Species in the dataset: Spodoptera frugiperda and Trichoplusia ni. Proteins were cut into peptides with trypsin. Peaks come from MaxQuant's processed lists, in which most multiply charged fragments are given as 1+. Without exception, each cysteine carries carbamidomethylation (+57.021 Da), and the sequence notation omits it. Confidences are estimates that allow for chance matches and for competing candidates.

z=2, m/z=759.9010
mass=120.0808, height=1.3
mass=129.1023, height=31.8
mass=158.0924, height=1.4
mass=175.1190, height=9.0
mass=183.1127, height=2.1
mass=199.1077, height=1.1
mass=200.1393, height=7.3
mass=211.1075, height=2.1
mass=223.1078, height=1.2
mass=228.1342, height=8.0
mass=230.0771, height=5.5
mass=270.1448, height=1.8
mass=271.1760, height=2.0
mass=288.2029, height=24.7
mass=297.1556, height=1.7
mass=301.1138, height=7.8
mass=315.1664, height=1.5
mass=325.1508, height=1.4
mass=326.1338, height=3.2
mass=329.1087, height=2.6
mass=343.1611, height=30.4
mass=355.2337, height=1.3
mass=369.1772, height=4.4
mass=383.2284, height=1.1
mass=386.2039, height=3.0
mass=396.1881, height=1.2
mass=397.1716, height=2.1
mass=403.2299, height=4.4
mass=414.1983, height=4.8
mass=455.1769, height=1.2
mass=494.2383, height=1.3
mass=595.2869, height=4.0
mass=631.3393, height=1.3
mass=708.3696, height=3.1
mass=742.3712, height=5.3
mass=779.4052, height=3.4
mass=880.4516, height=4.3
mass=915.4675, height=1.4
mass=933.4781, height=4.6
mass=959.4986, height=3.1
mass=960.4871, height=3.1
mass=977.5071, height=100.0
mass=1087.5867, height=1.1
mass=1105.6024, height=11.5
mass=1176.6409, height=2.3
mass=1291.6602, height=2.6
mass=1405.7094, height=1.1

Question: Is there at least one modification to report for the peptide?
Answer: The answer is no.

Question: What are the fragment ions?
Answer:
175.12 → y(1)
494.24 → y(4)
595.29 → y(5)
708.37 → y(6)
779.41 → y(7)
880.45 → y(8)
977.51 → y(9)
1105.60 → y(10)
1176.64 → y(11)
1291.66 → y(12)
1405.71 → y(13)
228.13 → b(2)
343.16 → b(3)
414.20 → b(4)
158.09 → y(1)-17
959.50 → y(9)-18
960.49 → y(9)-17
1087.59 → y(10)-18
211.11 → b(2)-17
325.15 → b(3)-18
326.13 → b(3)-17
396.19 → b(4)-18
397.17 → b(4)-17
200.14 → a(2)
315.17 → a(3)
386.20 → a(4)
199.11 → int PT
230.08 → int ND
270.14 → int PTA
301.11 → int NDA
383.23 → int PTAI

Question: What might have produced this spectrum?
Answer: {"LNDAKPTAITSTMR": "99%"}

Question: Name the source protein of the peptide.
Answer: Eukaryotic translation initiation factor 6 (LOC118269199, A0S6A4, Spodoptera frugiperda), residues 224 to 237 (shared; other genes: 1).

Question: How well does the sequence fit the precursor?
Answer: The calculated value is m/z 759.9009, and the resulting error is +0.2 ppm.